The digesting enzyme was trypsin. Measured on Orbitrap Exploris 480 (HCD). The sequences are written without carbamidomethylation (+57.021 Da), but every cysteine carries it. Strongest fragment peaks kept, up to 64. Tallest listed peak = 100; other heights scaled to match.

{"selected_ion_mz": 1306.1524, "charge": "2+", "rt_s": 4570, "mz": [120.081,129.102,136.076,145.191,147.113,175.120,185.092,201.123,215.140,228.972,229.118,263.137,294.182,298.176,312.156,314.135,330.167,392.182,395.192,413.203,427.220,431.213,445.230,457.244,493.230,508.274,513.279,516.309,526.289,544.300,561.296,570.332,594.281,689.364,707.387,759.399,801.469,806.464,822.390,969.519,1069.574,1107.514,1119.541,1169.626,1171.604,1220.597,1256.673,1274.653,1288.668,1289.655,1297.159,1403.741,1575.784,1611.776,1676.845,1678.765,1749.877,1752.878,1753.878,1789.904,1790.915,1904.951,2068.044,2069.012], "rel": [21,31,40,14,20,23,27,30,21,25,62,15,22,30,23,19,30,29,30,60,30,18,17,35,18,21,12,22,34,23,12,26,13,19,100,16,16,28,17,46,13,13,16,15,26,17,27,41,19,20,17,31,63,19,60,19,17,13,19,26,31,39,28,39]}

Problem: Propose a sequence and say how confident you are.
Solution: VETTLYDLTGDFSTVYVHLYFK
Certainty: 99%

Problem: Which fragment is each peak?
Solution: 707.387 -> y5, 1575.784 -> y13, 229.118 -> b2, 1676.845 -> y14, 413.203 -> b4-H2O, 969.519 -> y7, 136.076 -> immonium Y, 1904.951 -> b17, 457.244 -> y3, 526.289 -> b5-H2O, 1790.915 -> y15 iso1, 129.102 -> y1-H2O, 1403.741 -> y11, 330.167 -> b3, 201.123 -> a2, 392.182 -> internal LYD, 806.464 -> y6, 2068.044 -> y17, 1256.673 -> y10, 570.332 -> y4, 1789.904 -> y15, 312.156 -> b3-H2O, 544.300 -> b5, 294.182 -> y2, 215.140 -> internal TL, 120.081 -> immonium F, 147.113 -> y1, 431.213 -> b4, 493.230 -> internal TLYD, 1297.159 -> parent-H2O^2, 445.230 -> internal ETTL, 822.390 -> b7, 1169.626 -> y9, 513.279 -> internal YVHL

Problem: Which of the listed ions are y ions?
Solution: y1, y2, y3, y4, y5, y6, y7, y9, y10, y11, y13, y14, y15 and y17.